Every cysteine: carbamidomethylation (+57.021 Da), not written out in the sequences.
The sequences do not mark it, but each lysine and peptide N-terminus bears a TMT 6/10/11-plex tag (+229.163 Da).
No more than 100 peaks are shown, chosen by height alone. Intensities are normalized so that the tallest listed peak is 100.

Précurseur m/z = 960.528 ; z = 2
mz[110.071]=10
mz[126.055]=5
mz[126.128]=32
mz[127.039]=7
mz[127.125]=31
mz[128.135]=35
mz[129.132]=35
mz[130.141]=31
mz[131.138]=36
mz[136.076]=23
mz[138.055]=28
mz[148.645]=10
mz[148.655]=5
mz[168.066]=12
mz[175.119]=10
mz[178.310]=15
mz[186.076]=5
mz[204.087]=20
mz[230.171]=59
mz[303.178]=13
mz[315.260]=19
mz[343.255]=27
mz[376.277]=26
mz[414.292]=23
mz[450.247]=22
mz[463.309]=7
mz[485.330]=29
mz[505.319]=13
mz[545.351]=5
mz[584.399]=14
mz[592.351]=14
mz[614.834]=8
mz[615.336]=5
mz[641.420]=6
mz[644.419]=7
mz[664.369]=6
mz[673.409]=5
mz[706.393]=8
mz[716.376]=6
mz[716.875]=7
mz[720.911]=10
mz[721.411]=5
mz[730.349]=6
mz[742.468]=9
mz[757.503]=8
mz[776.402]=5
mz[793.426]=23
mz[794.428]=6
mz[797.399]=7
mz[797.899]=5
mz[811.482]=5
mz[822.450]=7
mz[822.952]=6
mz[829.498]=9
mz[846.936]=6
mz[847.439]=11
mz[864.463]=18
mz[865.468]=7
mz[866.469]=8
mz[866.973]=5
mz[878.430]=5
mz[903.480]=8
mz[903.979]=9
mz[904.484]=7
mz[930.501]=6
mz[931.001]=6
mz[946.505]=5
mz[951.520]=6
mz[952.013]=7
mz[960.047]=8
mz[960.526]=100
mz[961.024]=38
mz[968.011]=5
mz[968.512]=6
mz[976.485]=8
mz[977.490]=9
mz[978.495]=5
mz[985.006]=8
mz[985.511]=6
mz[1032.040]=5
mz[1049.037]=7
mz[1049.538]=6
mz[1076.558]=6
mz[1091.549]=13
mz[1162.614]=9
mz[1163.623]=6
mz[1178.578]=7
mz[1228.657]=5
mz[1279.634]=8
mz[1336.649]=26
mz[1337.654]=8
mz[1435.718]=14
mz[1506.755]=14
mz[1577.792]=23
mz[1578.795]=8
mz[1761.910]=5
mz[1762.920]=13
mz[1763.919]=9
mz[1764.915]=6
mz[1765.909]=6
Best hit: IAAVGTSPLSTQDQFR
Confidence: 99%
Mods: only the fixed ones
Calculated monoisotopic mass: 1919.0315 Da
Share of listed intensity explained: 54%
Cleavages seen: 9 of 15
Observed mass: 1919.041 Da
Fragment ions: [(126.13, "reporter"), (127.13, "reporter"), (128.14, "reporter"), (129.13, "reporter"), (130.14, "reporter"), (131.14, "reporter"), (175.12, "y1"), (230.17, "whole tag"), (315.26, "a1"), (343.26, "b1"), (414.29, "b2"), (450.25, "y3"), (485.33, "b3"), (584.40, "b4"), (641.42, "b5"), (742.47, "b6"), (811.48, "b7-H2O"), (829.50, "b7"), (951.52, "p-H2O²⁺"), (960.53, "p²⁺"), (961.02, "p²⁺ iso1"), (976.49, "y8-H2O"), (1091.55, "y9"), (1178.58, "y10"), (1279.63, "y11"), (1336.65, "y12"), (1337.65, "y12 iso1"), (1435.72, "y13"), (1506.76, "y14"), (1577.79, "y15"), (1578.80, "y15 iso1")]

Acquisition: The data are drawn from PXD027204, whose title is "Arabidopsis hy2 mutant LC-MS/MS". The sample is from Arabidopsis thaliana. The study asks how the phytochromobilin synthase gene HY2 takes part in the salt stress response of Arabidopsis. Seedlings of wild type (Col-4) and the hy2 mutant were treated with 200 mM NaCl or water (mock) for 5 h. Proteins were compared by TMT6-labelled quantitative proteomics with peptide pre-fractionation. Seedlings lysed in urea/SDS buffer, FASP digestion, TMT6 labelling, offline pre-fractionation on Ultimate 3000, nano-LC-MS/MS on Orbitrap Fusion Lumos with EASY-nLC; Proteome Discoverer 2.1 and Scaffold Q+. The sample: strain: Col-4; material: seedlings; genotype: wild type; medium: half-strength Murashige and Skoog, 1% sucrose, agar; fraction: 5. The protein sample was treated with trypsin for digestion. Spectra from Orbitrap Fusion Lumos, fragmentation method HCD.